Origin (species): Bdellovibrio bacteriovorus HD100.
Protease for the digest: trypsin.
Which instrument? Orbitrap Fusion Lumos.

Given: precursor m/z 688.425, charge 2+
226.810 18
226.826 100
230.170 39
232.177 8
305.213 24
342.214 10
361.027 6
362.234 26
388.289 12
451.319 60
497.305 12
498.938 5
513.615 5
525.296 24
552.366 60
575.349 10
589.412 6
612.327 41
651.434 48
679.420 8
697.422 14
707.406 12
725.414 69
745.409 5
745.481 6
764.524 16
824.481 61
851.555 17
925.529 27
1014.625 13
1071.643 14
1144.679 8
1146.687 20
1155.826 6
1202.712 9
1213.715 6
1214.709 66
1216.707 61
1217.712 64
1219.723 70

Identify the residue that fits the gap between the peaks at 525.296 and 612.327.
Taking the difference yields 87.031, in agreement with serine (S), residue mass 87.032.

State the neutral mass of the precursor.
Taking the proton mass 1.00728 off the m/z and then multiplying by 2 gives 1374.835 Da.

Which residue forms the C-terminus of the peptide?
The residue is lysine (K).

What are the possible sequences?
* (tmtpro)-GYSIVTK(tmtpro) - confident

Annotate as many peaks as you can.
725.414  b4
824.481  b5
451.319  y1
552.366  y2
651.434  y3
612.327  b3
925.529  b6
362.234  b1
525.296  b2
305.213  tag ion
851.555  y5
764.524  y4
697.422  a4
497.305  a2
707.406  b4-H2O
679.420  prec-H2O(2+)